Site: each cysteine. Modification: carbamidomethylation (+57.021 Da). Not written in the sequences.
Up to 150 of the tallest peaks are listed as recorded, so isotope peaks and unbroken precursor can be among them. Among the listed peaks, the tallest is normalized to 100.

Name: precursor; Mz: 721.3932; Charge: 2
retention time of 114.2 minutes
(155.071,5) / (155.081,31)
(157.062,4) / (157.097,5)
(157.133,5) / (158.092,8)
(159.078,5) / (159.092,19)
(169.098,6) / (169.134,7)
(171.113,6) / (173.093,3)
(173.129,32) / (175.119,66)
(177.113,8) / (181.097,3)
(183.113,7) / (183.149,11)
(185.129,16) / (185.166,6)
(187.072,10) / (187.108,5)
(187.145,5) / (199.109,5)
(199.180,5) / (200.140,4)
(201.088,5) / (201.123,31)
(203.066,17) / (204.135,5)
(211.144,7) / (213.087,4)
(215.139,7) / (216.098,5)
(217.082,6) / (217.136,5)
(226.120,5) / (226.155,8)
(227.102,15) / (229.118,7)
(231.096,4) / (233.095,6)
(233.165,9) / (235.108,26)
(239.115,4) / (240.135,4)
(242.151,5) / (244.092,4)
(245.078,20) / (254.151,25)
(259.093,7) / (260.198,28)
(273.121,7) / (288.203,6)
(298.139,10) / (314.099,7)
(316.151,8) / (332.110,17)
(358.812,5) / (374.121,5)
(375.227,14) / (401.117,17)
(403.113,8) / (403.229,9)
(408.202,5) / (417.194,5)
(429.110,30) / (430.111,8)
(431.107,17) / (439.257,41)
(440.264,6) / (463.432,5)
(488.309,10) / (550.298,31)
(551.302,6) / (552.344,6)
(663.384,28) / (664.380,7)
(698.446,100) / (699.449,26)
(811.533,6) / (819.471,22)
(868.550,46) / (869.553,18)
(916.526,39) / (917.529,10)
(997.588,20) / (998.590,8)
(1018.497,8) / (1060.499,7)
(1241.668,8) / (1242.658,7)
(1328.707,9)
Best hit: LSDEEGLPLLDLK, 99%
PTMs: none
Chemical formula: C64H108N14O23
Monoisotopic mass: 1440.7712 Da
Mass error: +0.5 ppm
Explained intensity: 38%
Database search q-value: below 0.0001
Precursor neutral mass: 1440.772 Da
What each peak is: 173.129 -> a2, 183.113 -> b2-H2O, 201.123 -> b2, 260.198 -> y2, 298.139 -> b3-H2O, 314.099 -> int. SDE-H2O, 316.151 -> b3, 332.110 -> int. SDE, 374.121 -> int. DEE, 375.227 -> y3, 439.257 -> int. PLLD, 488.309 -> y4, 552.344 -> int. PLLDL, 698.446 -> y6, 699.449 -> y6 iso1, 811.533 -> y7, 868.550 -> y8, 869.553 -> y8 iso1, 997.588 -> y9, 998.590 -> y9 iso1, 1241.668 -> y11, 1328.707 -> y12

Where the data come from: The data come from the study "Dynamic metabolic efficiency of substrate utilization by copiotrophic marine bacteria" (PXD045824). Organisms in this study: Alteromonas macleodii and Ruegeria pomeroyi DSS-3. Peptides were produced with trypsin as the protease. The measurements were made on Orbitrap Fusion.